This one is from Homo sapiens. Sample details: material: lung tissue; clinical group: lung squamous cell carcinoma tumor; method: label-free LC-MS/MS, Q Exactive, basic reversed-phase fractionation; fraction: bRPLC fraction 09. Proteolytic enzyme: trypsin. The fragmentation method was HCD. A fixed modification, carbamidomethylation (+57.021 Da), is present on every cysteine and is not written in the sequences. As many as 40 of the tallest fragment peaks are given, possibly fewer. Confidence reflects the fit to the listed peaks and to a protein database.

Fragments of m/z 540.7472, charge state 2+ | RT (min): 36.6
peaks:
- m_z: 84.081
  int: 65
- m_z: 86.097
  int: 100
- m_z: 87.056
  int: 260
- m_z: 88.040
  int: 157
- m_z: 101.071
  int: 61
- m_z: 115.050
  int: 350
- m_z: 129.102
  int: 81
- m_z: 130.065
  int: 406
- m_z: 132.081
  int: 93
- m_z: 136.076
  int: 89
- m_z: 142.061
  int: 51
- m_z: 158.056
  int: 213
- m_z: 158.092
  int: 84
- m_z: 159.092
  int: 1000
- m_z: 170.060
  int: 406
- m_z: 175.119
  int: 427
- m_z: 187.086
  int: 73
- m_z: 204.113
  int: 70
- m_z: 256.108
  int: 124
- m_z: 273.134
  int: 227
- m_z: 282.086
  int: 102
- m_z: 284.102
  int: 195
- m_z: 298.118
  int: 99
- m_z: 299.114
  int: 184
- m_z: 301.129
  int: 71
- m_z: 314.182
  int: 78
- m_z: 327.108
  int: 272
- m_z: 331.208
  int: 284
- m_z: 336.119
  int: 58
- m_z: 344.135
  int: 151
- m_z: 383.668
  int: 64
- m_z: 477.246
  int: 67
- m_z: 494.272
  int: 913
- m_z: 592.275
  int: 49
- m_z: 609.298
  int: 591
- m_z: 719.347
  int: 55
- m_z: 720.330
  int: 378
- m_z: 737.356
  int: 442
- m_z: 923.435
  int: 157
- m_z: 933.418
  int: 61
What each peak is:
ion	m/z
immonium N	87.056
immonium D	88.040
immonium Q	101.071
immonium Y	136.076
b1	158.056
y1-NH3	158.092
immonium W	159.092
y1	175.119
y3-NH3	314.182
b2-NH3	327.108
y3	331.208
internal DYG	336.119
b2	344.135
y4-NH3	477.246
y4	494.272
y5-NH3	592.275
y5	609.298
y6-H2O	719.347
y6-NH3	720.330
y6	737.356
y7	923.435
Candidate: (carb)-NWQDYGVR [0.99]
PTMs: carbamylation on the N-terminus
Calculated monoisotopic mass: 1079.4785 Da
Matched intensity: 67%
Bond coverage: 6 of 7
From protein: Marginal zone B- and B1-cell-specific protein (MZB1, Q8WU39)
Species: Homo sapiens
Observed mass: 1079.480 Da